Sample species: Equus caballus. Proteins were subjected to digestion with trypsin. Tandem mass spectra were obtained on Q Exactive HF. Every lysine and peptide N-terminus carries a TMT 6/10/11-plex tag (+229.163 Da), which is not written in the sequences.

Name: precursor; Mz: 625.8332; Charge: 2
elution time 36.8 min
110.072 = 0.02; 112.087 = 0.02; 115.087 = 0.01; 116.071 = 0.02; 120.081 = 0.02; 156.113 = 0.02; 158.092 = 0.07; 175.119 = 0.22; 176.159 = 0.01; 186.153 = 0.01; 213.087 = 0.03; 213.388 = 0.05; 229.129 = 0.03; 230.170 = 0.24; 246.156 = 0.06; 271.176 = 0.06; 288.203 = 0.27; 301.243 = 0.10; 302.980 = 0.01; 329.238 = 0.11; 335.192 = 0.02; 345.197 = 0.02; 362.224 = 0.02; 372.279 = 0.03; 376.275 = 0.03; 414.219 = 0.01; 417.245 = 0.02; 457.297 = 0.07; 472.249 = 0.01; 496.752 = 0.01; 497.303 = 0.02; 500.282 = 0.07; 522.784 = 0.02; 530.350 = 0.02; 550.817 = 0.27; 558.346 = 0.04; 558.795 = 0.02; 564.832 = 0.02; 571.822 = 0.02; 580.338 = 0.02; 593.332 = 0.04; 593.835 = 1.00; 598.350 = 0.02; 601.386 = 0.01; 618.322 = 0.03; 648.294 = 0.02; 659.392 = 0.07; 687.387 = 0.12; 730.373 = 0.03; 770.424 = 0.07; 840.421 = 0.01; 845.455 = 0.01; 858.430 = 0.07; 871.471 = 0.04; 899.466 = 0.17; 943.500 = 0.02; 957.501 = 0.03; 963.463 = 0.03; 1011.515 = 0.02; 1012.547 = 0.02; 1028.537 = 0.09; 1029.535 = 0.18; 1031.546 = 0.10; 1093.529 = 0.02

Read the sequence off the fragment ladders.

The precursor sits at m/z 625.8332 with charge 2+, so the neutral mass is 1249.652 Da.

y ladder (C-terminus first), start = water + proton (19.018):
y1 175.119: +156.101 = R
y2 288.203: +113.084 = L/I
y3 417.245: +129.042 = E
Gap from the last y ion to MH+: 833.41 = a gap of unknown composition

The b-ion series, read from the N-terminus, with a start of 1.007 (one proton):
b1 329.238: +328.231 = V with the terminal +229.16
b2 457.297: +128.059 = Q
b3 558.346: +101.049 = T
b4 687.387: +129.041 = E
b6 963.463: +276.076 = a gap consistent with E + M(+15.99)
MH+ - H2O - last b ion: 269.19 = a gap consistent with L/I + R

Across the two ladders, b 687.387 to the complement of y 417.245: 147.03 = M(+15.99)

The peptide matched here is VQTEM[Oxidation]ELR; its mass is calculated as 1249.654 Da. The ladders do not distinguish L from I.

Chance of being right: 99%
Labelled peaks: 112.087 [R-NH3 immonium] | 158.092 [y1-NH3] | 175.119 [y1] | 230.170 [cleaved tag] | 271.176 [y2-NH3] | 288.203 [y2] | 301.243 [a1] | 329.238 [b1] | 417.245 [y3] | 457.297 [b2] | 500.282 [y4-CH4SO] | 530.350 [a3] | 558.346 [b3] | 593.835 [precursor-CH4SO^2+] | 659.392 [a4] | 687.387 [b4] | 730.373 [y6-CH4SO] | 770.424 [b5-CH4SO] | 858.430 [y7-CH4SO] | 899.466 [b6-CH4SO] | 963.463 [b6] | 1012.547 [b7-CH4SO]